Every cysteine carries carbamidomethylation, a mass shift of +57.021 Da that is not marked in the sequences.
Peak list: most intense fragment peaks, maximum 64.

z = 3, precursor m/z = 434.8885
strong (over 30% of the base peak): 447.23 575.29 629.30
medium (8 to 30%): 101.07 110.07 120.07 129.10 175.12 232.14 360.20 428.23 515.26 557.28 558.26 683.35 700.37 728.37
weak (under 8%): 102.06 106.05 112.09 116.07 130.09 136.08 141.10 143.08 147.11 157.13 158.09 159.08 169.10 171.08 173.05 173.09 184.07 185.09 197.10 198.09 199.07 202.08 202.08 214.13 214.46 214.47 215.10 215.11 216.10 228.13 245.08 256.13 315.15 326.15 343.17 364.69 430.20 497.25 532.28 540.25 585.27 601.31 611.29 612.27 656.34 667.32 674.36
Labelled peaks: 101.07 (immonium Q) | 112.09 (immonium R-NH3) | 158.09 (y1-NH3) | 175.12 (y1) | 184.07 (internal SN-H2O) | 197.10 (b2-NH3) | 198.09 (internal QS-H2O) | 202.08 (internal SN) | 214.13 (b2) | 215.10 (internal VD) | 215.11 (y2-NH3) | 216.10 (internal QS) | 228.13 (internal VQ) | 232.14 (y2) | 315.15 (b6++) | 343.17 (y3-NH3) | 360.20 (y3) | 364.69 (b7++) | 428.23 (b4) | 430.20 (y4-NH3) | 447.23 (y4) | 497.25 (b5-H2O) | 515.26 (b5) | 557.28 (y5-H2O) | 558.26 (y5-NH3) | 575.29 (y5) | 601.31 (a6) | 611.29 (b6-H2O) | 612.27 (b6-NH3) | 629.30 (b6) | 674.36 (y6) | 700.37 (a7) | 728.37 (b7)
Rank 1: GRVDSNVQSQGR
ID confidence: confident, 99%
Mods: none; Molecular formula: C50H87N21O20; Theoretical neutral mass: 1301.6436 Da; Explained intensity: 80%; Backbone bonds with an ion: 9 of 11; Protein match: Eukaryotic translation initiation factor isoform 4G-1-like isoform X2 (LOC104244756, A0A1U7YI86); Position in protein: 100-111; Measured neutral mass: 1301.644 Da

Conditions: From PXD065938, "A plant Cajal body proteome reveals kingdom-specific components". Organism of origin: Nicotiana benthamiana. The study isolates plant Cajal bodies from Nicotiana benthamiana leaves by fluorescence-activated nuclei and particle sorting of coilin-GFP-labelled particles and profiles them by label-free proteomics against nuclear input and negative-control samples. TurboID proximity labelling with Cajal body proteins as baits, against free TurboID, complements the isolated proteome. The deposited runs are search-engine peak list partitions, each pooling spectra from all samples of one experiment. Conditions of this sample: material: leaf; extract: streptavidin-enriched biotinylated proteins; treatment: biotin labelling; method: Q Exactive HF, top7; pooled peak list. Proteins were digested with trypsin. Multiply charged fragments may be listed at their singly charged m/z, since the data were charge-deconvoluted.